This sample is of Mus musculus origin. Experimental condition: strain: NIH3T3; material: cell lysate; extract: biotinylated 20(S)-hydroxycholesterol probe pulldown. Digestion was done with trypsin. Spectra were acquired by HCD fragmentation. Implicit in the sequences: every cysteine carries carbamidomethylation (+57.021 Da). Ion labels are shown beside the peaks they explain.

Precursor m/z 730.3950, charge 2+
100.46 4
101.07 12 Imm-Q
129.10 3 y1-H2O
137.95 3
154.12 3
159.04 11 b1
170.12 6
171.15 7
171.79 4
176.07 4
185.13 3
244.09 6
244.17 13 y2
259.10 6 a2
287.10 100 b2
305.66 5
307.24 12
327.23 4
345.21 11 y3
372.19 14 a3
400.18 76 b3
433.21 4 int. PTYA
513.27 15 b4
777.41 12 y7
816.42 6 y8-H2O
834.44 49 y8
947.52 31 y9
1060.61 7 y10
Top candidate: [+43.0058]-DQLLLGPTYATPK, 0.90
Modified residues: carbamylation on the N-terminus
Molecular formula: C66H106N16O21
Share of listed intensity explained: 86%
Bond coverage: 8 of 12
Precursor neutral mass: 1458.775 Da